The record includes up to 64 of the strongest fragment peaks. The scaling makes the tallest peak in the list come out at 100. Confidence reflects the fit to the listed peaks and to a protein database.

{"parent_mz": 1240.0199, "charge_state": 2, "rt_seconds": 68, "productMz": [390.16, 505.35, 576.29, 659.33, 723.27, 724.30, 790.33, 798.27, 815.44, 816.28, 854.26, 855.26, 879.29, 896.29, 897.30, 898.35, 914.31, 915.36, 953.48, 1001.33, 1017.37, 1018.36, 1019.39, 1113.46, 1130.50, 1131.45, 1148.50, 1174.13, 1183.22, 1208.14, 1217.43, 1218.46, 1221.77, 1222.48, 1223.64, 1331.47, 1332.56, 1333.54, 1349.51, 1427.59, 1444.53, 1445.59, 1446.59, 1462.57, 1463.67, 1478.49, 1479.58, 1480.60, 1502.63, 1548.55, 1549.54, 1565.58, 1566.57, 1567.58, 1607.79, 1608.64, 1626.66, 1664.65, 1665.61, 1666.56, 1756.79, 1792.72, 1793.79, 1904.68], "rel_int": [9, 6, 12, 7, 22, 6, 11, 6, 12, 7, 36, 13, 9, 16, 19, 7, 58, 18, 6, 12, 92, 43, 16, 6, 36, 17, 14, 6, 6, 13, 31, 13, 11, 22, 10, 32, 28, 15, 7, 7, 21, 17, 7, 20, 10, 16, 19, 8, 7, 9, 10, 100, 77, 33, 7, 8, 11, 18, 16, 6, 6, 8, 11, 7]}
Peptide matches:
* NGEEEQQVSFNSIYMM(+15.99)ADSGAR, weak, 55%
* DGQEEQQVSFNSIYMM(+15.99)ADSGAR, weak, 40%
Another sequence also explains some of the peaks.
Annotation under the best match: 390.16 (y4); 505.35 (y5); 576.29 (y6); 659.33 (a6); 723.27 (y7); 724.30 (y7 13C); 798.27 (b7-NH3); 854.26 (y8); 855.26 (y8 13C); 896.29 (b8-H2O); 897.30 (b8-NH3); 898.35 (b8-NH3 13C); 914.31 (b8); 915.36 (b8 13C); 1001.33 (b9); 1017.37 (y9); 1018.36 (y9 13C); 1113.46 (y10-NH3); 1130.50 (y10); 1148.50 (b10); 1174.13 (y21-H2O++); 1183.22 (y21++); 1217.43 (y11); 1218.46 (y11 13C); 1331.47 (y12); 1332.56 (y12 13C); 1349.51 (b12); 1444.53 (b13-H2O); 1445.59 (b13-H2O 13C); 1462.57 (b13); 1463.67 (b13 13C); 1478.49 (y13); 1479.58 (y13 13C); 1548.55 (y14-NH3); 1549.54 (y14-NH3 13C); 1565.58 (y14); 1566.57 (y14 13C); 1607.79 (b14-H2O); 1608.64 (b14-NH3); 1664.65 (y15); 1665.61 (y15 13C); 1756.79 (b15); 1792.72 (y16)

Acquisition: The enzyme used for digestion was trypsin. The experiment used LTQ Orbitrap Velos as its mass spectrometer. Low-resolution MS/MS; allow 0.5 m/z on fragment masses.